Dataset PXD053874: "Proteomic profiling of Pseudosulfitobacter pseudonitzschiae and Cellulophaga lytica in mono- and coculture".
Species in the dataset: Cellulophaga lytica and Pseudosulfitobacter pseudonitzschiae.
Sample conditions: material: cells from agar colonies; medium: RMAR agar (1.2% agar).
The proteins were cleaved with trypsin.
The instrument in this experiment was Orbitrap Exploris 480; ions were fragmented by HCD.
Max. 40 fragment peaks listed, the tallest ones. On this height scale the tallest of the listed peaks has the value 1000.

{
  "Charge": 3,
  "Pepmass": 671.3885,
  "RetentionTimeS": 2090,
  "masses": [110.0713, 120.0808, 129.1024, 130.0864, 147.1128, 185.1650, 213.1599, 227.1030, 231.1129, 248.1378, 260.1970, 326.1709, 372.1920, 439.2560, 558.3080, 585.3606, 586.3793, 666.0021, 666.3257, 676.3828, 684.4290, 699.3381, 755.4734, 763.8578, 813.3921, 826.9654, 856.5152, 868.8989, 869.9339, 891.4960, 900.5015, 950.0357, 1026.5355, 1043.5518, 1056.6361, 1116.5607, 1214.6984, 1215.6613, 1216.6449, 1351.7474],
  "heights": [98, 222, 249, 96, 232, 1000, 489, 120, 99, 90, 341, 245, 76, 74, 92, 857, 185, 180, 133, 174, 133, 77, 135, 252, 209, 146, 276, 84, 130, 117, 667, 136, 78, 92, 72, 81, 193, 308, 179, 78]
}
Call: IVFTSLHGTSITAVPEVLK
Match confidence: near certain, 99%
Chemical formula: C93H154N22O27
Calculated mass: 2011.1354 Da
Bonds covered: 13 of 18
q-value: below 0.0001
Source protein: Phosphoglucomutase/phosphomannomutase alpha/beta/alpha domain I (Celly_2561, F0RIN4)
Position in protein: 225-243
Precursor neutral mass: 2011.144 Da
Stretches of unproven order: T4-L6, G8-T9, P15-V17
Fragment matches: 110.0713: immonium H; 120.0808: immonium F; 129.1024: y1-H2O; 130.0864: y1-NH3; 147.1128: y1; 185.1650: a2; 213.1599: b2; 227.1030: int PE; 260.1970: y2; 326.1709: int VPE; 439.2560: int PEVL; 585.3606: y5; 676.3828: y13++; 684.4290: y6; 755.4734: y7; 826.9654: y16++; 856.5152: y8; 891.4960: y17-H2O++; 900.5015: y17++; 950.0357: y18++; 1043.5518: b10; 1056.6361: y10; 1214.6984: y12; 1351.7474: y13